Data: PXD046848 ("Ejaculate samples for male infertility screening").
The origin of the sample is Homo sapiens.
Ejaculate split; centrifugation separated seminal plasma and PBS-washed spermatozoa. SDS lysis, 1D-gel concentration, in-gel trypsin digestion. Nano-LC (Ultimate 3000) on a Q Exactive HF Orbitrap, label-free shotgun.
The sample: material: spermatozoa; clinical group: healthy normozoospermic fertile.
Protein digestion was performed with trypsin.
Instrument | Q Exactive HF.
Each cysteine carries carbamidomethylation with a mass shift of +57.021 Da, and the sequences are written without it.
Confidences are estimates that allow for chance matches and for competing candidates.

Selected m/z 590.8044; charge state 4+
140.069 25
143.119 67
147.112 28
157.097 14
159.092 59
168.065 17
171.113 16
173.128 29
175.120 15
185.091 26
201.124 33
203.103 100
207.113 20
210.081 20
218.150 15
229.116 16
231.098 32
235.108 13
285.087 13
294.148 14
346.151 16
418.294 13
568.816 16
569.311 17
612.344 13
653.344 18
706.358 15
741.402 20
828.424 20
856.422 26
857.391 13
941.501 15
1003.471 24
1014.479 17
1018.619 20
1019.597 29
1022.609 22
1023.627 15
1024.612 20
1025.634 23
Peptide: TTLDNSTTVQYAGLLHHLTM(ox)K
Match probability: 60%
Next best: none
Peak labels: y1 147.112; b2-H2O 185.091; b2 203.103; y2 294.148; y10++ 568.816; y18-NH3++ 1014.479